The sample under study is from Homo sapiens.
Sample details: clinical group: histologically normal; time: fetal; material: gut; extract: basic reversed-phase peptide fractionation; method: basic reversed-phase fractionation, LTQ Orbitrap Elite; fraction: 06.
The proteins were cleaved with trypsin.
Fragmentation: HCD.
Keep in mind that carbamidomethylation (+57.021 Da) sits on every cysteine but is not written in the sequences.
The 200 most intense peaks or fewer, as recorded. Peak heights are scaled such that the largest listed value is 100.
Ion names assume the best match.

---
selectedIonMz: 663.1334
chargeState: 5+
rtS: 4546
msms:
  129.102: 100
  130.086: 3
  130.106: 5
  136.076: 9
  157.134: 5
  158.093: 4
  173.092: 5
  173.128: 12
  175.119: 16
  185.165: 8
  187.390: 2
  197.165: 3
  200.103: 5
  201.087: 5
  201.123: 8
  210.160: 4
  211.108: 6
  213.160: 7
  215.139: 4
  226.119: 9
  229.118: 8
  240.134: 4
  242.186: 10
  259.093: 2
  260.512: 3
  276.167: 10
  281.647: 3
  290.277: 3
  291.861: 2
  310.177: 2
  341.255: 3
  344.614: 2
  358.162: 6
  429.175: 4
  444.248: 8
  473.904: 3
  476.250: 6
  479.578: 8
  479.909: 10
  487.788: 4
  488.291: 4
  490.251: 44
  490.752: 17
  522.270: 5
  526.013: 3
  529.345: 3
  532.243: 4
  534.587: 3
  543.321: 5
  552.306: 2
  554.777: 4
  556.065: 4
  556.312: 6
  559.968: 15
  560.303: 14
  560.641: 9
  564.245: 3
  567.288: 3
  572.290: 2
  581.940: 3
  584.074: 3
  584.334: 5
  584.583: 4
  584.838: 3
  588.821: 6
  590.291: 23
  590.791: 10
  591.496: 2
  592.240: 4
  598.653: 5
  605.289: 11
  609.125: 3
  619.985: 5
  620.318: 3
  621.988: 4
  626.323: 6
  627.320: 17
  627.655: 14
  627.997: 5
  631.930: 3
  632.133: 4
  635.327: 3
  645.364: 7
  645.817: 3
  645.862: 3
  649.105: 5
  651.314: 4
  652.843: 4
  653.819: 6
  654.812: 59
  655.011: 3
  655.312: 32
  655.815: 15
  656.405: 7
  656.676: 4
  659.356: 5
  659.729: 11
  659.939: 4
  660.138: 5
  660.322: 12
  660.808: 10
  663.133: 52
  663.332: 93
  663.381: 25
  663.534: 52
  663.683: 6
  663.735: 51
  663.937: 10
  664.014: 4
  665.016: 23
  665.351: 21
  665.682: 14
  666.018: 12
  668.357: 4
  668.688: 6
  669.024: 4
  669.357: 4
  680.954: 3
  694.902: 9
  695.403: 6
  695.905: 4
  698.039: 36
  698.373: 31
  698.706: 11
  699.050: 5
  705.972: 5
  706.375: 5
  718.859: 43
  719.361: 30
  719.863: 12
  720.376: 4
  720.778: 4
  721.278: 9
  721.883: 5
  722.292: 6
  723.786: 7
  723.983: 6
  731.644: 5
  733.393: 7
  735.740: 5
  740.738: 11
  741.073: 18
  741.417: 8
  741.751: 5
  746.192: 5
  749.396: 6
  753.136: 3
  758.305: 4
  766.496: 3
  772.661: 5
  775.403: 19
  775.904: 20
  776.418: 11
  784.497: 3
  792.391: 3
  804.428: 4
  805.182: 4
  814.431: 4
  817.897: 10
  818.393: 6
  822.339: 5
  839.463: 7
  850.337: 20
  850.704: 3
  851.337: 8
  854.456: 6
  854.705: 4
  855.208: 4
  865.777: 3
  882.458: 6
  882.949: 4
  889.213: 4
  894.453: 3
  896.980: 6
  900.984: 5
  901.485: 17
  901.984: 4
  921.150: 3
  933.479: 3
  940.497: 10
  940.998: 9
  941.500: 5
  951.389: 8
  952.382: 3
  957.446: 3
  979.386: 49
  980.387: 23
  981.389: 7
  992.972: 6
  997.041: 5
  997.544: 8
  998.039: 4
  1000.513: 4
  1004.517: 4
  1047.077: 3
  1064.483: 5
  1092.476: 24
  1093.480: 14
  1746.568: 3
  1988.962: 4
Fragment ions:
ion	m/z
y1	175.12
y4	522.27
y5	651.31
y8++	490.25
y9++	554.78
y10++	590.29
y11++	654.81
y12++	718.86
y12+++	479.58
y13++	775.40
y14+++	559.97
y16+++	627.32
y17+++	665.02
b10++	660.32
b13++	817.90
b16+++	668.69
y1-NH3	158.09
y11-H2O++	645.82
a2	259.09
precursor-NH3^5	659.73
int. LSDK	444.25
immonium Y	136.08
y12+++ isotope	479.91
y8++ isotope	490.75
y14+++ isotope	560.30
y14+++ 2nd isotope	560.64
y10++ isotope	590.79
y16+++ isotope	627.66
y11++ isotope	655.31
y11++ 2nd isotope	655.82
y17+++ isotope	665.35
y17+++ 2nd isotope	665.68
y17+++ 3rd isotope	666.02
b16+++ isotope	669.02
b16+++ 2nd isotope	669.36
y12++ isotope	719.36
y12++ 2nd isotope	719.86
y13++ isotope	775.90
b13++ isotope	818.39
Putative IDs:
1. (+42.01)-EDKYEEEIKLLSDKLKEAETRAEFAER (0.90)
Modified residues: acetylation on the N-terminus
Molecular formula: C144H231N37O52
Error: -7.9 ppm
Source protein: Tropomyosin alpha-4 chain (TPM4, P67936)
Location: 182-208